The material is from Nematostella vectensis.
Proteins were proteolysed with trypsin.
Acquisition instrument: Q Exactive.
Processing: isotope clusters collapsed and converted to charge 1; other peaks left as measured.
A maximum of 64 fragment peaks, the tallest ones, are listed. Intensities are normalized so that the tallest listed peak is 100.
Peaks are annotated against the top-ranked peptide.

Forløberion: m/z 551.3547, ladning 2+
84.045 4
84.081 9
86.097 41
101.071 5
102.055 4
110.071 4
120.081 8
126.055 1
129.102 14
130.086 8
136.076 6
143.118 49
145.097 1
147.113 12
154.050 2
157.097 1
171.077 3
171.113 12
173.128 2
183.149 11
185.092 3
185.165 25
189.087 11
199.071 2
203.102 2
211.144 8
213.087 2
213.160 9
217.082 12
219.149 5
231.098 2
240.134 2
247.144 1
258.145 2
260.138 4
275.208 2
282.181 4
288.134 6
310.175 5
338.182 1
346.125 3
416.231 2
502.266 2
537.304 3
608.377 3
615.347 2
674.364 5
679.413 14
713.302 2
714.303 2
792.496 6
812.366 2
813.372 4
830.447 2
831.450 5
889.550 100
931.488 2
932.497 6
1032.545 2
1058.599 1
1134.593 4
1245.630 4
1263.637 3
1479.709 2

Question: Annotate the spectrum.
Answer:
y1	147.113
y2	275.208
y5	608.377
y6	679.413
y7	792.496
y8	889.550
b2	213.160
y1-H2O	129.102
y1-NH3	130.086
a2	185.165
internal-GI-CO	143.118
internal-GI	171.113
internal-PL-CO	183.149
internal-PL	211.144
internal-PLA	282.181
internal-PLAYG	502.266
internal-PLAYGI	615.347
Imm-K-NH3	84.081
Imm-L/I	86.097
Imm-Y	136.076

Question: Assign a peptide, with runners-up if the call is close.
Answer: LVPLAYGIKK
Chance of being right: 0.99
Other possibilities: -

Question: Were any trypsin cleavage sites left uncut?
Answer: 1, located after K9.

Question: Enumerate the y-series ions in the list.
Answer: y1, y2, y5, y6, y7 and y8.